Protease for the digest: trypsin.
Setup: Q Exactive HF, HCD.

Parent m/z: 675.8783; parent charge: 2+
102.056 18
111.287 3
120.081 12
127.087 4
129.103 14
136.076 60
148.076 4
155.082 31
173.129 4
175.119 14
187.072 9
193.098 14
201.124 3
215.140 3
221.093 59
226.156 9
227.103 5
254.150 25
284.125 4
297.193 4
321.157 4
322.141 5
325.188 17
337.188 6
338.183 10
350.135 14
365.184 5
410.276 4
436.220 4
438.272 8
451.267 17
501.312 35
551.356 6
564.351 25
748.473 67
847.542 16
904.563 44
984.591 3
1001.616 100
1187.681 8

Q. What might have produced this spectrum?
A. YGEPGVALLLYR (99%)

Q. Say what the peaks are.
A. [(102.056, "immonium E"), (127.087, "int PG-CO"), (136.076, "immonium Y"), (155.082, "int PG"), (175.119, "y1"), (187.072, "int GE"), (193.098, "a2"), (221.093, "b2"), (227.103, "int EP"), (254.150, "int PGV"), (284.125, "int GEP"), (321.157, "y2-NH3"), (322.141, "a3"), (325.188, "int PGVA"), (338.183, "y2"), (350.135, "b3"), (438.272, "int PGVAL"), (451.267, "y3"), (501.312, "y9++"), (551.356, "int PGVALL"), (564.351, "y4"), (748.473, "y6"), (847.542, "y7"), (904.563, "y8"), (984.591, "y9-NH3"), (1001.616, "y9"), (1187.681, "y11")]